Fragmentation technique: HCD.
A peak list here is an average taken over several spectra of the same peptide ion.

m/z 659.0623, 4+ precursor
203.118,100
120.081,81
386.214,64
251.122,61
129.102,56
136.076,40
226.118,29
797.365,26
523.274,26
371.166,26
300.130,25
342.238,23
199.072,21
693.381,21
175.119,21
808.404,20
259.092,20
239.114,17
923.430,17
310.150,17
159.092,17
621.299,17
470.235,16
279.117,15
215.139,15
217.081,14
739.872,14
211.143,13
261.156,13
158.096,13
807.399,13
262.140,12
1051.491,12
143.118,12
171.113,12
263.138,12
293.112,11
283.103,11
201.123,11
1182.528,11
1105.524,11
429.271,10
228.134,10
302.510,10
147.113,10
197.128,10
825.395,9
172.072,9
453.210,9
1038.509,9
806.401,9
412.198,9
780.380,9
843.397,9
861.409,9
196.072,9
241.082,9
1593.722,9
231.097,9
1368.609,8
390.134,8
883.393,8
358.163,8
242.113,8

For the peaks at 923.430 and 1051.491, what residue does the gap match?
The distance between the peaks is 128.061, which fits the residue mass of glutamine (Q), 128.059.

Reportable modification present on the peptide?
The answer is no.

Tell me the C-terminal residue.
It is arginine (R).

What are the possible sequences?
  FMEEVYLKPQWMQDDGIHPNR, probability 0.99

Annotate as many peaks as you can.
120.081 imm F, 386.214 y3, 251.122 a2, 136.076 imm Y, 226.118 internal PQ, 797.365 y13++, 523.274 y4, 693.381 y6, 175.119 y1, 808.404 y7, 259.092 internal EE, 923.430 y8, 159.092 imm W, 279.117 b2, 262.140 y4++, 1051.491 y9, 143.118 internal GI-CO, 171.113 internal GI, 263.138 internal VY, 1182.528 y10, 453.210 y8-H2O++, 412.198 internal PQW, 861.409 y14++, 241.082 internal EE-H2O, 1593.722 y13, 231.097 internal EE-CO, 1368.609 y11, 390.134 internal MEE, 358.163 internal EEV

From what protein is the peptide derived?
Thioesterase 1/protease 1/lysophospholipase L1 (tesA, P0ADA1), residues 166 to 186.

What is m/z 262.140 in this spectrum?
The ion at m/z 262.140 is y4++, corresponding to the last 4 residues (HPNR), charge 2+.

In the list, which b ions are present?
b2.

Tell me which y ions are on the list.
y1, y3, y4, y6, y7, y8, y9, y10, y11, y13 and y14.